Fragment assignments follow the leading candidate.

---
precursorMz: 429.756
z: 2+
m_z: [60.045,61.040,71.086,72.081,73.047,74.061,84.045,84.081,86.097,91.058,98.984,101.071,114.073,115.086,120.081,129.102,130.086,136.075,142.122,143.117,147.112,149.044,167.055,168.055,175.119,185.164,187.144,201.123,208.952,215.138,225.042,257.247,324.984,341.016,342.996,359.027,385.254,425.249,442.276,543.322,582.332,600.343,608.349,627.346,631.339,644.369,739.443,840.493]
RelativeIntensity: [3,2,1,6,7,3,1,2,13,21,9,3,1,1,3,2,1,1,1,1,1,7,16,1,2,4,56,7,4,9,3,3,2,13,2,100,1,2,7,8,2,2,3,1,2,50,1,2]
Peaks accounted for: a(1) 74.061, Imm-L/I 86.097, y(1) 175.119, a(2) 187.144, b(2) 215.138, y(3) 385.254, y(4)-NH3 425.249, y(4) 442.276, y(5) 543.322, y(6)-NH3 627.346, y(6) 644.369, y(7)-H2O 739.443
Call: TITTGPIR, 99%
Mods: none
Elemental formula: C37H67N11O12
Matched intensity: 38%
Bond coverage: 5 of 7
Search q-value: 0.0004
Measured neutral mass: 857.497 Da
Stretches of unproven order: T1-I2, P6-I7

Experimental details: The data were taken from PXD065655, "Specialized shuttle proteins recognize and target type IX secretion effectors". Species of origin: Flavobacterium johnsoniae. Experimental condition: strain: CJ1827 (streptomycin-resistant derivative of ATCC 17061); material: cell lysate; medium: Casitone Yeast Extract (CYE); extract: anti-GFP co-immunoprecipitation after DSSO cross-linking. Proteins were cut into peptides with trypsin. The instrument used was Q Exactive Plus. Peaks come from MaxQuant's processed lists, in which most multiply charged fragments are given as 1+.